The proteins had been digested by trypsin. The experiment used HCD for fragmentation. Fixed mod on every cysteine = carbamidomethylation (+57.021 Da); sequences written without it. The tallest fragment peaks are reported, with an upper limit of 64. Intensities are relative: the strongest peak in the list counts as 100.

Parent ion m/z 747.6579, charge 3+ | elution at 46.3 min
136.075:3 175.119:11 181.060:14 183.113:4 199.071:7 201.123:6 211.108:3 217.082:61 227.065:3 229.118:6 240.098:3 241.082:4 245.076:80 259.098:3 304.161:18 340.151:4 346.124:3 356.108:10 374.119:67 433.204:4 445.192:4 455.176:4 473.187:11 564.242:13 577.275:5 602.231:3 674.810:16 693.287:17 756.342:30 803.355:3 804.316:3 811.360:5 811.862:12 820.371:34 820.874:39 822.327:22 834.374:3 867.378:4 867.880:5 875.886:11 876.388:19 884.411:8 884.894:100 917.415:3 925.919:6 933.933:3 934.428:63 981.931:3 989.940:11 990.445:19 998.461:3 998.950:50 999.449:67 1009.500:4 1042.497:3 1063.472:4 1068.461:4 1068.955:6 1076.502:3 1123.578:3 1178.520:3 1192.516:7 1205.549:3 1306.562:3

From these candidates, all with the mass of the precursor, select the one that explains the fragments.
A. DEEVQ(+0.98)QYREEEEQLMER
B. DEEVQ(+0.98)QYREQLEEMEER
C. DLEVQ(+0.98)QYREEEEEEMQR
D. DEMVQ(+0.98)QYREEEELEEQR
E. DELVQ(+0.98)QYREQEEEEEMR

Candidate B, DEEVQ(+0.98)QYREQLEEMEER.

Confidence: highly likely, 95%
Fragment assignments:
* 884.89 = y13++
* 245.08 = b2+
* 999.45 = y15++ isotope
* 374.12 = b3+
* 934.43 = y14++
* 217.08 = a2+
* 998.95 = y15++
* 820.87 = y12++ isotope
* 820.37 = y12++
* 756.34 = y11++
* 822.33 = y6+
* 990.45 = y15-NH3++
* 876.39 = y13-NH3++
* 304.16 = y2+
* 693.29 = y5+
* 674.81 = y10++
* 564.24 = y4+
* 811.86 = y12-NH3++
* 473.19 = b4+
* 175.12 = y1+
* 875.89 = y13-H2O++
* 989.94 = y15-H2O++
* 356.11 = b3-H2O+
* 1192.52 = y9+
* 229.12 = internal-EV
* 201.12 = internal-EV-CO
* 925.92 = y14-NH3++
* 811.36 = y12-H2O++
* 577.28 = internal-Q(+0.98)QYR
* 433.20 = y3+
* 1063.47 = y8+
* 455.18 = b4-H2O+
* 445.19 = a4+
* 602.23 = b5+
* 136.08 = imm. Y
* 211.11 = internal-EV-H2O
* 1306.56 = b10+
* 804.32 = y6-H2O+
* 227.07 = b2-H2O+
* 346.12 = a3+